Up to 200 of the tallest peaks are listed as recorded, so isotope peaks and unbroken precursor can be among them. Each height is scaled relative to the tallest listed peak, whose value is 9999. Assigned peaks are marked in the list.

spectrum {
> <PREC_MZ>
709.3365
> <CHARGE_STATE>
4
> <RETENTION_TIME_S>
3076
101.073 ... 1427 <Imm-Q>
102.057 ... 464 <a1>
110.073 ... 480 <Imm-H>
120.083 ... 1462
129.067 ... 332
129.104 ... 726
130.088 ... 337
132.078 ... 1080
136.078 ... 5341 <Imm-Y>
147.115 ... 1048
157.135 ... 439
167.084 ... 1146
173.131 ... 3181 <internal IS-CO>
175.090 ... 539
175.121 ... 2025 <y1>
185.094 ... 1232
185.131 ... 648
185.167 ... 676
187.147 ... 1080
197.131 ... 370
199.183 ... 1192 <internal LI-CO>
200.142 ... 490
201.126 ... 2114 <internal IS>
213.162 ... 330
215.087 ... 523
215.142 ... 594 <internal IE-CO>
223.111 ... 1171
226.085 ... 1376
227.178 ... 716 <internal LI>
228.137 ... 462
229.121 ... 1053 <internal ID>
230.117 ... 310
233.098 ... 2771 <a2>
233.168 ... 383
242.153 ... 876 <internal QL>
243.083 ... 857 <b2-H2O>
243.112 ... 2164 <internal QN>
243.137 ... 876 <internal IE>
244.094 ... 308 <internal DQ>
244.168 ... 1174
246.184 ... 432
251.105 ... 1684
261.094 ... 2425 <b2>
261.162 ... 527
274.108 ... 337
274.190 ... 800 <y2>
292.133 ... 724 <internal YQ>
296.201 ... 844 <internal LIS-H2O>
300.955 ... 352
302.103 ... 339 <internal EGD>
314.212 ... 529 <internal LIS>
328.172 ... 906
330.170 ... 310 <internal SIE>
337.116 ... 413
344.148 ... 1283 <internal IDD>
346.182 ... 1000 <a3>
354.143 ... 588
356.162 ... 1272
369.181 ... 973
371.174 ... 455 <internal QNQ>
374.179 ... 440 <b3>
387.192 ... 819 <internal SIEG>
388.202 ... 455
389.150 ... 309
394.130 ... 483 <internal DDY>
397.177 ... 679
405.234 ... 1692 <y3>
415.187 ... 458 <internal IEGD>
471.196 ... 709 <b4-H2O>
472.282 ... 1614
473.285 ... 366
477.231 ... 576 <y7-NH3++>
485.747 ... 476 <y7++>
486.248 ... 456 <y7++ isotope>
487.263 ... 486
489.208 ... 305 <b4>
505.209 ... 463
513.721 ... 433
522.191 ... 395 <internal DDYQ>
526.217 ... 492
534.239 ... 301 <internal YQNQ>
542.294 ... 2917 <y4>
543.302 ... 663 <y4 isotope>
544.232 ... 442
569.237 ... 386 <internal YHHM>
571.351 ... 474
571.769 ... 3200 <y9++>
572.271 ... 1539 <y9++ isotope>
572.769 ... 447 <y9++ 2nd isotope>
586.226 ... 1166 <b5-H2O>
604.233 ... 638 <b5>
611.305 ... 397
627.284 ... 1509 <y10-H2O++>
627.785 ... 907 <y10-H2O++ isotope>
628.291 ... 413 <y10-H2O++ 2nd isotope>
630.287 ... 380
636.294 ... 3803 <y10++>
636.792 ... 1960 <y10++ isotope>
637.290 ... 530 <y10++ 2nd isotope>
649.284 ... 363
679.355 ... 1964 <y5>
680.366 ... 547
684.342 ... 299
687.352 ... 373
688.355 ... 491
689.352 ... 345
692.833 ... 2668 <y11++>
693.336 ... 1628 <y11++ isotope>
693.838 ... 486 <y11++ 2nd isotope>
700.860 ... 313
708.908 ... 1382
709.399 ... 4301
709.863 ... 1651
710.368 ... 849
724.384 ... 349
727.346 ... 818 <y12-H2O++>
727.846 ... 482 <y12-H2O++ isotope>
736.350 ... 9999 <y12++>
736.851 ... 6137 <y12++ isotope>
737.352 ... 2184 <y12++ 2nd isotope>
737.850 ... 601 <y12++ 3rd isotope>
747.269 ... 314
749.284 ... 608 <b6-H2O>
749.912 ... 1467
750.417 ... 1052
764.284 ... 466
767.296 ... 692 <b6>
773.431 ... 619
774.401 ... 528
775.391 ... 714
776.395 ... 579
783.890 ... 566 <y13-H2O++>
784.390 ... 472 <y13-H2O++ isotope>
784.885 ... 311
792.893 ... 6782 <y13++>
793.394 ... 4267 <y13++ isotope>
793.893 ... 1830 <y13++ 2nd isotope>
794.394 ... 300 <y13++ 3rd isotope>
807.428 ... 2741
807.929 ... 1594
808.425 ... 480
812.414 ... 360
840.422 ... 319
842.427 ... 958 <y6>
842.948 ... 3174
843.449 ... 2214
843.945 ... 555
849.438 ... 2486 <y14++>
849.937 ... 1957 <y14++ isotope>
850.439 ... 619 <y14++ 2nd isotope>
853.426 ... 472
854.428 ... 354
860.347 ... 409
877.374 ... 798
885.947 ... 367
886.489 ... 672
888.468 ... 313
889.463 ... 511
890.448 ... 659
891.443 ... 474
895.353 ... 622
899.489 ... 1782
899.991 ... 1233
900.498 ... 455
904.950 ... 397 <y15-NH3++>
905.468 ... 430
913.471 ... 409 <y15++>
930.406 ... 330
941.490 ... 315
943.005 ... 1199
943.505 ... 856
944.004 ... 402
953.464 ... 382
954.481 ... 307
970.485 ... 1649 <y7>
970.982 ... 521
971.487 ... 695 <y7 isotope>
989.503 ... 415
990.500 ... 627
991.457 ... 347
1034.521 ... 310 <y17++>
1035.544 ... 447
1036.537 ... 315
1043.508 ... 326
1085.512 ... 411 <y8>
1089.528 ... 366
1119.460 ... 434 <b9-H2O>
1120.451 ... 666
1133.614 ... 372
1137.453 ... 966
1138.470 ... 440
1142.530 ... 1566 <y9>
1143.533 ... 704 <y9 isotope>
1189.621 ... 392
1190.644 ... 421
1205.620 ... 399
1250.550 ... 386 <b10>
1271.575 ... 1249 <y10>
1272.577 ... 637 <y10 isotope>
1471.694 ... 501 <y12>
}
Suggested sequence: EMIDDYQNQLISIEGDQYHHMVR
Confidence: 99%
Modifications: none | Chemical formula: C121H184N34O41S2 | Monoisotopic mass: 2833.2800 Da | Share of listed intensity explained: 60% | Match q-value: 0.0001 | Organism: Carnobacterium maltaromaticum | Precursor neutral mass: 2833.317 Da | Residues the ladder does not order: E1-M2, Q7-N8

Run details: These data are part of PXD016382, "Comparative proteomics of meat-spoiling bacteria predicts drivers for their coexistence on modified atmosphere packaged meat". Experimental condition: material: bacterial cells; medium: meat simulation medium; time: exponential growth phase. Protein cleavage by trypsin. Fragmentation by HCD; spectra measured on Q Exactive HF-X.